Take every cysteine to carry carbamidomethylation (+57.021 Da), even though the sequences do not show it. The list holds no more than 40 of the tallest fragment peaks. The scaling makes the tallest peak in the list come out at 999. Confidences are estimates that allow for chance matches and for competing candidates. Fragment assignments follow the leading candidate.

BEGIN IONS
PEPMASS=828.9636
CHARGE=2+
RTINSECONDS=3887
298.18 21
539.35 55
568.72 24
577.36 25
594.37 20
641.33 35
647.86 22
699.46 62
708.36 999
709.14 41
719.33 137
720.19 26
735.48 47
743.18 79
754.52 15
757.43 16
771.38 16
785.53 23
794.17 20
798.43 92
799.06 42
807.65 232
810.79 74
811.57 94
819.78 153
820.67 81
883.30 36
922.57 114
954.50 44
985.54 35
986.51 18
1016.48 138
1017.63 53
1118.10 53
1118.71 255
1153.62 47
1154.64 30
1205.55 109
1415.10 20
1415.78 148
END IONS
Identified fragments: 539.35 b5, 699.46 y13-18^2, 708.36 y13^2, 735.48 b7, 819.78 prec-18^2, 922.57 y8, 1016.48 b10-18, 1118.71 y10, 1205.55 y11, 1415.78 y13
Likeliest peptide: LQPLSPVPSDIEISR(+6)
Confidence in the match: 0.80
Could also be: other (confidence 0.20)
Precursor neutral mass: 1655.913 Da

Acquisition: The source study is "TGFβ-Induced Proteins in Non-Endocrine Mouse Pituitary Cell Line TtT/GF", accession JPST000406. Organism(s): Mus musculus. The sample: strain: TtT/GF; material: cultured cells; silac mix: vehicle (light) and TGFβ (heavy); fraction: fraction 4. Digestion enzyme: trypsin. Run on LTQ Orbitrap. The fragment scans are low resolution (about ±0.5 m/z).